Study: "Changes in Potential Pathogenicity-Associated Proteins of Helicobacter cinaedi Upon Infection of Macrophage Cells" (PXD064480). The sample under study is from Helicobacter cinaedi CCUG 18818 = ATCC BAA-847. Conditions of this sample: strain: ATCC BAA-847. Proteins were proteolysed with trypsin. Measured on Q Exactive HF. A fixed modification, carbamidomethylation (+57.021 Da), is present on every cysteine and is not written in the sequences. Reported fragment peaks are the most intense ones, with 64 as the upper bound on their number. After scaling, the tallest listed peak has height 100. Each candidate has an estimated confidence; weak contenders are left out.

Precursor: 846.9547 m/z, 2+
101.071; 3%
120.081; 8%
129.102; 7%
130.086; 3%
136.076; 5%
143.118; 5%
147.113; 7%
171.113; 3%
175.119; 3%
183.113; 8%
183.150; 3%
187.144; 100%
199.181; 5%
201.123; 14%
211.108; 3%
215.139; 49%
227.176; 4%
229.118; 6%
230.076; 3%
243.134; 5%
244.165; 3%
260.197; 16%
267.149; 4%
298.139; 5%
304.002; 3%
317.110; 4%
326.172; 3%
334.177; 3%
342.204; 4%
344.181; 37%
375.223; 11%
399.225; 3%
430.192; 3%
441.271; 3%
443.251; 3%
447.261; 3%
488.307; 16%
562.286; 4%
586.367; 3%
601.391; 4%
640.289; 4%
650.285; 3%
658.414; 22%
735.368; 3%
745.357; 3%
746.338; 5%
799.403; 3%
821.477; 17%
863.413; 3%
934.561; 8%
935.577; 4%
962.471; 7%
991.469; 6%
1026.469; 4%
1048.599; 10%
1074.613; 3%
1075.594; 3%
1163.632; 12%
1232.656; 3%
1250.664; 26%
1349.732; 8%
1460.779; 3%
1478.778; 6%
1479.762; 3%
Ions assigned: 175.119 y(1) +R; 863.413 y(8); 1026.469 y(9) +Y; 227.176 b(2) +LI; 441.271 b(4) +VD; 799.403 y(8)-CH4SO; 962.471 y(9)-CH4SO; 199.181 a(2); 136.076 imm(Y)
Candidates, best first:
1. LIVDLIYEGGLANM[Oxidation]R (confidence 90%)
Modified residues: oxidation on M14; Share of listed intensity explained: 6%; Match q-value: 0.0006; Source protein: Ketol-acid reductoisomerase (NADP(+)) (ilvC, A0AAI8MPY0); Taxon: Helicobacter cinaedi; Measured neutral mass: 1691.895 Da